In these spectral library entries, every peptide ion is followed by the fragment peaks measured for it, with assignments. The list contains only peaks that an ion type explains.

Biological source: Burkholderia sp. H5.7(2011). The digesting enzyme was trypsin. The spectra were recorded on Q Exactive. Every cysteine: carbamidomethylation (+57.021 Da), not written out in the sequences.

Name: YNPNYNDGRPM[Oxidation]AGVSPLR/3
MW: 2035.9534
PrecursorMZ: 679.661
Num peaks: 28
175.119 24 y(1)
184.108 10 int. NP-CO
212.103 41 int. NP
250.119 14 a(2)
261.087 20 b(2)-NH3
278.114 35 b(2)
358.140 5 b(3)-NH3
368.229 4 y(3)-NH3
375.168 8 b(3)
472.183 5 b(4)-NH3
546.818 23 y(11)-CH4SO++
578.817 50 y(11)++
587.291 52 y(16)+++
604.329 7 y(12)-CH4SO++
628.384 6 y(6)
636.331 18 y(12)++
661.352 21 y(13)-CH4SO++
684.841 5 y(13)-NH3++
693.353 40 y(13)++
742.885 28 y(14)-CH4SO++
774.884 57 y(14)++
799.907 28 y(15)-CH4SO++
823.396 9 y(15)-NH3++
831.907 52 y(15)++
848.434 100 y(16)-CH4SO++
871.923 11 y(16)-NH3++
879.510 9 y(9)-CH4SO
880.431 87 y(16)++
Match confidence: 0.99